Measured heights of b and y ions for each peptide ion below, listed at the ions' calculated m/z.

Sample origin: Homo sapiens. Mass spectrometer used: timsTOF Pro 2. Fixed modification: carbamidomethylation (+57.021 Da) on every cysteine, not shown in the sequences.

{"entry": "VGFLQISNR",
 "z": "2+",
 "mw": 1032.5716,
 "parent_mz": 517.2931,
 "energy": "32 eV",
 "mz_array": [304.166, 376.194, 417.250, 489.278, 545.308, 617.337, 658.392, 730.421, 877.489, 934.510],
 "intensity_array": [48, 69, 34, 16, 59, 21, 18, 31, 35, 100],
 "annotation": ["b3", "y3", "b4", "y4", "b5", "y5", "b6", "y6", "y7", "y8"]}

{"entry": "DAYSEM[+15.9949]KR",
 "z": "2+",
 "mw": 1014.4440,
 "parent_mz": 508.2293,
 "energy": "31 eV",
 "mz_array": [303.214, 350.135, 450.249, 566.209, 579.292, 666.324, 829.387],
 "intensity_array": [72, 36, 53, 60, 41, 100, 49],
 "annotation": ["y2", "b3", "y3", "b5", "y4", "y5", "y6"]}

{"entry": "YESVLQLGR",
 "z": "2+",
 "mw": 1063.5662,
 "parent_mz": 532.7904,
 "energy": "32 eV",
 "mz_array": [293.113, 345.224, 380.145, 473.283, 479.214, 586.367, 592.298, 685.436, 720.356, 772.468, 890.462, 901.510],
 "intensity_array": [37, 51, 71, 23, 34, 51, 18, 75, 15, 100, 16, 71],
 "annotation": ["b2", "y3", "b3", "y4", "b4", "y5", "b5", "y6", "b6", "y7", "b8", "y8"]}

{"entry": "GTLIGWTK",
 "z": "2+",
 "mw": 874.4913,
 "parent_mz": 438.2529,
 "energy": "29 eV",
 "mz_array": [248.160, 434.240, 442.266, 491.261, 604.345, 717.429],
 "intensity_array": [39, 52, 75, 60, 38, 100],
 "annotation": ["y2", "y3", "b5", "y4", "y5", "y6"]}

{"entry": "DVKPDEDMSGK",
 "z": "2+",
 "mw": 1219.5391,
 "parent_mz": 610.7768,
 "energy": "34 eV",
 "mz_array": [343.198, 422.207, 537.234, 666.276, 781.303, 878.356, 930.387, 1006.451, 1074.441],
 "intensity_array": [29, 33, 24, 13, 37, 100, 23, 21, 9],
 "annotation": ["b3", "y4", "y5", "y6", "y7", "y8", "b8", "y9", "b10"]}

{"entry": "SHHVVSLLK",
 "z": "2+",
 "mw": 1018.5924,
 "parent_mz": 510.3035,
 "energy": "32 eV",
 "mz_array": [225.098, 260.197, 362.157, 373.281, 460.313, 461.226, 559.381, 560.294, 647.326, 658.450, 760.410, 795.509],
 "intensity_array": [56, 35, 46, 100, 49, 34, 46, 39, 61, 49, 7, 37],
 "annotation": ["b2", "y2", "b3", "y3", "y4", "b4", "y5", "b5", "b6", "y6", "b7", "y7"]}